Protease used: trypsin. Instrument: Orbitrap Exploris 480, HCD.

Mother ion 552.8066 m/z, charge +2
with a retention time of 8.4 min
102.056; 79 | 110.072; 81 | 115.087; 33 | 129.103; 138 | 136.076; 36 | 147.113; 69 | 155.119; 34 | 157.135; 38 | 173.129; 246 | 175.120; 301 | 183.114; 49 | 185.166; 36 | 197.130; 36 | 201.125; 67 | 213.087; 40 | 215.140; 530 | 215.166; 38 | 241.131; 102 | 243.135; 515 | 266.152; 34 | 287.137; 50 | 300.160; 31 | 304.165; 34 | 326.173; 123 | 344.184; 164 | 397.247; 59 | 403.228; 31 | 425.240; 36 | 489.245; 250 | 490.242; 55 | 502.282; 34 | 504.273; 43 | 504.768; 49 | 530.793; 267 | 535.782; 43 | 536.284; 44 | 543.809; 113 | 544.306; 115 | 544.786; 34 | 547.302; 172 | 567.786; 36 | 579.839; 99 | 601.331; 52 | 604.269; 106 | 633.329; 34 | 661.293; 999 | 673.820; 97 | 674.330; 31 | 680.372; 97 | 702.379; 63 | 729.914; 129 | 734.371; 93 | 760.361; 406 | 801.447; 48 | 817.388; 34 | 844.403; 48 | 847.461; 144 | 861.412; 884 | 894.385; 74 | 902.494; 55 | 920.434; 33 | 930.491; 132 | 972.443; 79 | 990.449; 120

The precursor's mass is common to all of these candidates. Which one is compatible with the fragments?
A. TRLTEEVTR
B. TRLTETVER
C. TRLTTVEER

B. The matched b and y ions number 8 for A, 12 for B and 8 for C.

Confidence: 99%
Assignments: 175.120 y1 | 304.165 y2 | 403.228 y3 | 504.273 y4 | 633.329 y5 | 734.371 y6 | 847.461 y7 | 502.282 y8^2 | 601.331 b5 | 702.379 b6 | 801.447 b7 | 930.491 b8 | 287.137 y2-NH3 | 241.131 b2-NH3 | 902.494 a8 | 543.809 precursor-H2O^2 | 102.056 Imm-E | 544.306 precursor-H2O^2+i
Probable second peptide in the scan: LETVGDNAER/2 at m/z 552.27, with 243.135 b2 | 344.184 b3 | 489.245 y4 | 604.269 y5 | 661.293 y6 | 760.361 y7 | 861.412 y8 | 990.449 y9